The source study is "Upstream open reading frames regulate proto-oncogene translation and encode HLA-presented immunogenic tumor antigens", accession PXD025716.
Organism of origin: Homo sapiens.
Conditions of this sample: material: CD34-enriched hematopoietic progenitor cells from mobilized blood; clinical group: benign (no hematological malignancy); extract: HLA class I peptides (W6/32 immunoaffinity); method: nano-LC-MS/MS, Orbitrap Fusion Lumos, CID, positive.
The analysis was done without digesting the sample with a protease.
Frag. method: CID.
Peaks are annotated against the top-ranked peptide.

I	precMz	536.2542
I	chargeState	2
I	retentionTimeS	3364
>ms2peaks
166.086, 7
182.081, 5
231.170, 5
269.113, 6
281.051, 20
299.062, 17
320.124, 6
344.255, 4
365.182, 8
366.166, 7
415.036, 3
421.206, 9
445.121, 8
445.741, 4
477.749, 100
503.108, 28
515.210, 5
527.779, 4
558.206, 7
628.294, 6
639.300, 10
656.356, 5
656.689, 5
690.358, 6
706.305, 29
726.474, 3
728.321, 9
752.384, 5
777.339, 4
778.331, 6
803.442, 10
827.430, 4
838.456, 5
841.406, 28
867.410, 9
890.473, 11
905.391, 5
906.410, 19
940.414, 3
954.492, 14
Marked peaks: {"166.086": "y1", "639.300": "y5", "752.384": "y6", "867.410": "y7", "320.124": "b3", "778.331": "b7"}
Best match: GFDLSEEKF (fairly high, 90%)
Formula: C49H70N10O17
Intensity explained: 10%
Bond coverage: 5 of 8
Source protein: Ubiquitin carboxyl-terminal hydrolase 5 (USP5, P45974)
Taxon: Homo sapiens
Precursor neutral mass: 1070.494 Da
Looks chimeric with: IQDENQLLV [z=2] - y2 231.170, y3 344.255, b6 728.321, b7 841.406, b8 954.492